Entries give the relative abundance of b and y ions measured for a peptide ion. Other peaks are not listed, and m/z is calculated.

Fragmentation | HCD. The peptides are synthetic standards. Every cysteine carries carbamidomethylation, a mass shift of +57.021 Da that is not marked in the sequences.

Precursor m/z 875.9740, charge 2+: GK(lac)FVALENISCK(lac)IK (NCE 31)
• 147.113[408] <y1>
• 258.145[999] <b2>
• 260.197[85] <y2>
• 405.213[815] <b3>
• 460.313[111] <y3>
• 504.282[52] <b4>
• 566.306[6] <b10^2>
• 575.319[104] <b5>
• 673.871[7] <y11^2>
• 688.403[14] <b6>
• 802.921[44] <b13^2>
• 817.445[32] <b7>
• 820.460[6] <y6>
• 934.503[27] <y7>
• 1044.572[22] <b9>
• 1176.629[3] <y9>

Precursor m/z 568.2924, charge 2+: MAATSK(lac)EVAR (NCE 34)
• 175.119[348] <y1>
• 203.085[535] <b2>
• 246.156[166] <y2>
• 274.122[230] <b3>
• 337.695[22] <y5^2>
• 345.224[121] <y3>
• 375.170[27] <b4>
• 381.211[54] <y6^2>
• 431.735[37] <y7^2>
• 474.267[218] <y4>
• 674.383[263] <y5>
• 761.415[602] <y6>
• 862.463[705] <y7>
• 933.500[999] <y8>
• 1004.537[486] <y9>

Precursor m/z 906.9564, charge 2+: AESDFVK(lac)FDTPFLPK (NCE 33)
• 147.113[177] <y1>
• 201.087[414] <b2>
• 244.166[999] <y2>
• 288.119[75] <b3>
• 357.250[171] <y3>
• 403.146[186] <b4>
• 504.318[28] <y4>
• 550.214[196] <b5>
• 601.371[453] <y5>
• 649.283[71] <b6>
• 702.419[318] <y6>
• 817.445[228] <y7>
• 849.399[55] <b7>
• 964.514[481] <y8>
• 1164.630[628] <y9>
• 1263.698[224] <y10>
• 1410.767[73] <y11>
• 1525.794[35] <y12>
• 1612.826[37] <y13>

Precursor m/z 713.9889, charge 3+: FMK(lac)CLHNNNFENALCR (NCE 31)
• 175.119[999] <y1>
• 279.116[31] <b2>
• 479.232[74] <b3>
• 559.250[16] <b8^2>
• 616.271[23] <b9^2>
• 694.810[32] <y11^2>
• 889.406[87] <b6>
• 903.409[26] <b14^2>
• 996.945[22] <y15^2>
• 1003.449[10] <b7>

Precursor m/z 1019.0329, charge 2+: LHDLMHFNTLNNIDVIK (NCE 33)
• 147.113[418] <y1>
• 251.150[839] <b2>
• 260.197[572] <y2>
• 359.265[281] <y3>
• 366.177[999] <b3>
• 474.292[228] <y4>
• 479.261[451] <b4>
• 555.263[98] <b9^2>
• 587.376[63] <y5>
• 610.302[410] <b5>
• 611.805[77] <b10^2>
• 668.827[274] <b11^2>
• 701.419[95] <y6>
• 714.386[114] <y12^2>
• 725.848[420] <b12^2>
• 747.361[304] <b6>
• 815.462[152] <y7>
• 839.904[396] <b14^2>
• 894.429[250] <b7>
• 1008.472[144] <b8>
• 1029.594[108] <y9>
• 1109.520[87] <b9>
• 1143.637[236] <y10>
• 1222.604[257] <b10>
• 1290.705[240] <y11>
• 1336.647[155] <b11>
• 1427.764[312] <y12>
• 1450.690[97] <b12>
• 1558.805[109] <y13>
• 1678.801[109] <b14>

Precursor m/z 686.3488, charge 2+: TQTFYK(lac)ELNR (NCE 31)
• 175.119[933] <y1>
• 230.114[926] <b2>
• 289.162[54] <y2>
• 331.161[474] <b3>
• 402.246[396] <y3>
• 531.289[929] <y4>
• 542.271[128] <b8^2>
• 599.293[37] <b9^2>
• 641.293[72] <b5>
• 731.405[397] <y5>
• 894.468[666] <y6>
• 970.452[21] <b7>
• 1041.536[905] <y7>
• 1142.584[999] <y8>
• 1197.579[35] <b9>

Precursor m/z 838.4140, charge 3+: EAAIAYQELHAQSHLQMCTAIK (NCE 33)
• 147.113[999] <y1>
• 201.087[340] <b2>
• 260.197[781] <y2>
• 272.124[333] <b3>
• 385.208[302] <b4>
• 456.245[196] <b5>
• 1188.586[262] <y10>

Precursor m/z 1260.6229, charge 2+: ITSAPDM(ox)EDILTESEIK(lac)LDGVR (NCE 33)
• 175.119[288] <y1>
• 215.139[161] <b2>
• 331.209[999] <y3>
• 446.236[179] <y4>
• 559.320[283] <y5>
• 759.436[413] <y6>
• 872.520[250] <y7>
• 1001.563[96] <y8>
• 1088.595[496] <y9>
• 1217.637[386] <y10>
• 1318.685[973] <y11>
• 1431.769[906] <y12>
• 1544.853[175] <y13>
• 1659.880[264] <y14>
• 1788.923[92] <y15>